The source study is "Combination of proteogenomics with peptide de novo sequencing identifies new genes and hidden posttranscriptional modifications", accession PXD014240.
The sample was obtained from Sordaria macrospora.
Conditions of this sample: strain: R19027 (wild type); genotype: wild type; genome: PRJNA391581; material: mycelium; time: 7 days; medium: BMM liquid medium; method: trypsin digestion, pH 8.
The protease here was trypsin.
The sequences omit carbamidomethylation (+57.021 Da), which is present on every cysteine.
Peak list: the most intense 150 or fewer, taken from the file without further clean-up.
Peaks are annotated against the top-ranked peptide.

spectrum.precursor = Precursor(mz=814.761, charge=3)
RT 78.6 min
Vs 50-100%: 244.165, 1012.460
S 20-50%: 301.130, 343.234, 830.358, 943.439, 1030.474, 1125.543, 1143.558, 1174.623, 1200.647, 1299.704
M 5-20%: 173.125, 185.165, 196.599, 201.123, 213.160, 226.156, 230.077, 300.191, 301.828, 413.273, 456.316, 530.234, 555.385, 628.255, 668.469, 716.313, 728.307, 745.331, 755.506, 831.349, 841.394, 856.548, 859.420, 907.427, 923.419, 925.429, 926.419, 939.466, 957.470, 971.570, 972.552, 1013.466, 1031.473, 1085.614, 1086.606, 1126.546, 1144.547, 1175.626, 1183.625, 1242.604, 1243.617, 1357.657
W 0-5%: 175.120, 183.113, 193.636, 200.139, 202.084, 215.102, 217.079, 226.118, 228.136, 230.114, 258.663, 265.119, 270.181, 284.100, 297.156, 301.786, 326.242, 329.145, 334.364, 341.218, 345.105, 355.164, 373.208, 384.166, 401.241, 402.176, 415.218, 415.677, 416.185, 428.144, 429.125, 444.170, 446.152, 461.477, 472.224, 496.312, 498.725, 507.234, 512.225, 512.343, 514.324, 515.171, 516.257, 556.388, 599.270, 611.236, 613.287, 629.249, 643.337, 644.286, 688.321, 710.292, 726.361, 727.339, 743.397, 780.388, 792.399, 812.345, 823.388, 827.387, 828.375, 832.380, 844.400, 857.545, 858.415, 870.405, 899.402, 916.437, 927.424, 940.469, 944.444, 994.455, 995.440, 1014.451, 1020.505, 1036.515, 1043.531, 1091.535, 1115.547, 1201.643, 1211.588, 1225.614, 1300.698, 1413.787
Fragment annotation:
y2 244.17
y3 343.23
y4 456.32
y5 555.39
y6 668.47
y7 755.51
y8 856.55
y9 971.57
y10 1085.61
y11 1200.65
y12 1299.70
b2 301.13
b3 402.18
b4 530.23
b5 716.31
b6 830.36
b6 2+ 415.68
b7 943.44
b7 2+ 472.22
b8 1030.47
b9 1143.56
b11 1357.66
b14 2+ 844.40
y2-H2O 226.16
y11-NH3 1183.63
b3-H2O 384.17
b4-H2O 512.23
b6-H2O 812.35
b7-H2O 925.43
b7-NH3 926.42
b8-H2O 1012.46
b8-NH3 2+ 507.23
b9-H2O 1125.54
b10-NH3 1225.61
b12-H2O 2+ 727.34
b19-NH3 2+ 1091.54
a5 688.32
int LS-H2O 183.11
int LV-CO 185.17
int NL-CO 200.14
int LS 201.12
int LV 213.16
int VD 215.10
int NL 228.14
int DN 230.08
int TQ 230.11
int SLV 300.19
int LVL 326.24
int VDN 329.15
int DND 345.11
int TSLV 401.24
int LSLV 413.27
int SLVD 415.22
int VDND 444.17
int DNDT 446.15
y5 M+1 556.39
y8 M+1 857.55
b7-NH3 M+1 927.42
b7 M+1 944.44
b8-H2O M+1 1013.47
b8 M+1 1031.47
b9-H2O M+1 1126.55
y11 M+1 1201.64
y12 M+1 1300.70
ID: YHTQWNLSLVDNDTSLVLVPK (confidence 0.99)
Mods: none; Theoretical neutral mass: 2441.2591 Da; Bonds covered: 18 of 20; From protein: Phytanoyl-CoA dioxygenase family protein (SMACR_03481, A0A8S8ZXQ5); Species: Sordaria macrospora; Precursor neutral mass: 2441.261 Da